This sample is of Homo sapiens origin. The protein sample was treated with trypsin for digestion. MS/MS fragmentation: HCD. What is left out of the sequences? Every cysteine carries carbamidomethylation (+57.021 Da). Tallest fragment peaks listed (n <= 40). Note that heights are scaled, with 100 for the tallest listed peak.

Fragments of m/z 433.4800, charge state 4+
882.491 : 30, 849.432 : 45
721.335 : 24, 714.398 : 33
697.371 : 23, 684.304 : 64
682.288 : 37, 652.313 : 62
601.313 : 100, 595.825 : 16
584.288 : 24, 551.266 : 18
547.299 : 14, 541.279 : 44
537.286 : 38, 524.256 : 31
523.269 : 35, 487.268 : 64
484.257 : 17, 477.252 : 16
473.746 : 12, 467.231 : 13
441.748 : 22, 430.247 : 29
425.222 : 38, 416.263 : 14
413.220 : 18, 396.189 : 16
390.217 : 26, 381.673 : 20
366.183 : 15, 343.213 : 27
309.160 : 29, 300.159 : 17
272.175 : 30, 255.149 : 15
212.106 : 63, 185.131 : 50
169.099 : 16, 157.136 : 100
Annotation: {"272.175": "y2", "343.213": "y3", "430.247": "y4", "487.268": "y5", "601.313": "y6", "714.398": "y7", "882.491": "y9", "441.748": "y9²⁺", "547.299": "y11²⁺", "595.825": "y12²⁺", "413.220": "b5", "484.257": "b6", "541.279": "b7", "849.432": "b10", "255.149": "y2-NH3", "584.288": "y6-NH3", "697.371": "y7-NH3", "396.189": "b5-NH3", "467.231": "b6-NH3", "523.269": "b7-H2O", "524.256": "b7-NH3", "157.136": "int. AI-CO", "169.099": "int. PA", "185.131": "int. AI", "212.106": "int. PN", "309.160": "int. PPN", "366.183": "int. GPPN", "477.252": "int. PPNPA"}
Best hit: QAVGGAGPPNPAINGSAPR
Certainty: 99%
Modified residues: none | Molecular formula: C73H119N25O24 | Error: +2.8 ppm | Cleavages seen: 11 of 18 | Source protein: SHC-transforming protein 1 (SHC1, P29353) | Protein positions: 438-456 | Taxon: Homo sapiens | Neutral mass: 1729.891 Da